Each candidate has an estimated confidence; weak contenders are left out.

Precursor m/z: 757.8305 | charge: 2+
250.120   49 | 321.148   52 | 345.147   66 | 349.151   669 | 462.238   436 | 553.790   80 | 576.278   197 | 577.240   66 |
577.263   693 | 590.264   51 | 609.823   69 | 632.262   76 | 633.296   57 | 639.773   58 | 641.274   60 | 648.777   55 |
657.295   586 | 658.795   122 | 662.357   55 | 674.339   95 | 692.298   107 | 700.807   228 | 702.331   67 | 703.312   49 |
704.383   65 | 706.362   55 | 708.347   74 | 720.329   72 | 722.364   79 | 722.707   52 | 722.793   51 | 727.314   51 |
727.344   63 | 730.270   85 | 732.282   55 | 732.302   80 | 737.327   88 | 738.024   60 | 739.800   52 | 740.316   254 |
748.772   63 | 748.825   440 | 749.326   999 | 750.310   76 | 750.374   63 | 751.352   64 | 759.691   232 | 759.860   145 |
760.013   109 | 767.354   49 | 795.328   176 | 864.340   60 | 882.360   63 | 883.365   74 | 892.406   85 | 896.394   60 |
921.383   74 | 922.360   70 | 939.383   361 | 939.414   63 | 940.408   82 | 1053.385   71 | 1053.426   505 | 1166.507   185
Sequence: NSFLNGSW(diox)GSEER
Posterior probability: 0.90
Competing matches: n/a
PTMs: dioxidation on W8
Elemental formula: C63H91N19O25
Precursor mass error: +2.0 ppm
Cleavages seen: 8 of 12
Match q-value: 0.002
Assigned peaks: 577.263 y5; 795.328 y6; 882.360 y7; 939.383 y8; 1053.426 y9; 1166.507 y10; 657.295 y11^2; 700.807 y12^2; 349.151 b3; 462.238 b4; 576.278 b5; 633.296 b6; 720.329 b7; 864.340 y7-H2O; 922.360 y8-NH3; 648.777 y11-NH3^2; 692.298 y12-NH3^2; 703.312 b7-NH3; 921.383 b8-NH3; 748.825 precursor-H2O^2

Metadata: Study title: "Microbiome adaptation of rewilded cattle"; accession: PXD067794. Derived from Bos taurus. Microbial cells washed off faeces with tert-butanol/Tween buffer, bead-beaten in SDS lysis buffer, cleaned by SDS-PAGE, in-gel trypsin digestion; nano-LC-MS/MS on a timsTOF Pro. Sample details: material: feces; setting: rewilded free-ranging herd, forest and coastal foraging; extract: microbial cell protein, in-gel tryptic digest. The protease used was trypsin. Recorded on timsTOF Pro.